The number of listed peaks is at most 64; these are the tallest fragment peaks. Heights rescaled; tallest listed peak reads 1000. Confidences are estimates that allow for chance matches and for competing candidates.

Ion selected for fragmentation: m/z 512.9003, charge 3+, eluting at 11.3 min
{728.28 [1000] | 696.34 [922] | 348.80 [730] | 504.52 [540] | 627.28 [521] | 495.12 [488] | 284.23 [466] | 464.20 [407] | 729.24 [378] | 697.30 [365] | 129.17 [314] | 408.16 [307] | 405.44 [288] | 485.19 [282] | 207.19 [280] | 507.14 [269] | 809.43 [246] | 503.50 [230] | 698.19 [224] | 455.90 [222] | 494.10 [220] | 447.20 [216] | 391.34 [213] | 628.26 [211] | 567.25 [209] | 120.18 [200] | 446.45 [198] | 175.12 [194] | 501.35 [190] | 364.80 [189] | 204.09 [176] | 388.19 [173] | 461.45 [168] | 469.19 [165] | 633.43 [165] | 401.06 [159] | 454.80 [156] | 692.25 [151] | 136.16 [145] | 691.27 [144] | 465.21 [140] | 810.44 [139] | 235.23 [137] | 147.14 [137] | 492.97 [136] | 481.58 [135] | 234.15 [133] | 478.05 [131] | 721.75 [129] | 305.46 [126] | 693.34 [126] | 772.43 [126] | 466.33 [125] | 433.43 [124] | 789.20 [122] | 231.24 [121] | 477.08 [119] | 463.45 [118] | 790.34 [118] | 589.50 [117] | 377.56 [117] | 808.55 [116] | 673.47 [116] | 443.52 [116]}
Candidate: HRTGDEITYQ[Deamidated]C[Carbamidomethyl]R
Est. probability: 90%
Precursor error: +0.2 ppm; From protein: Complement factor H (CFH, P08603); Location: 284-295; Stretches of unproven order: H1-D5, Q10-C11
Explained peaks: imm. Y at 136.16; y_1+ at 175.12; b_5++ at 284.23; b_6++ at 348.80; y_5++ at 364.80; b_7++ at 405.44; b_8++ at 455.90; y_3+ at 464.20; y_3+ isotope at 465.21; p-H2O+++ at 507.14; b_5+ at 567.25; y_4+ at 627.28; y_4+ isotope at 628.26; b_6+ at 696.34; b_6+ isotope at 697.30; y_5+ at 728.28; y_5+ isotope at 729.24; b_7+ at 809.43; b_7+ isotope at 810.44

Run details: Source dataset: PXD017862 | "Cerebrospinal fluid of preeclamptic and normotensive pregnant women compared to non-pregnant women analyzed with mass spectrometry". This one is from Homo sapiens. CSF (1 mL) taken before anesthetic administration, centrifuged within one hour, stored at -80 °C; label-free LC-MS/MS on an Orbitrap Fusion Lumos. The sample: material: cerebrospinal fluid. Digest: trypsin. Instrument: Orbitrap Fusion Lumos (fragmentation by HCD). Fragment masses are of low resolution, good to about 0.5 m/z.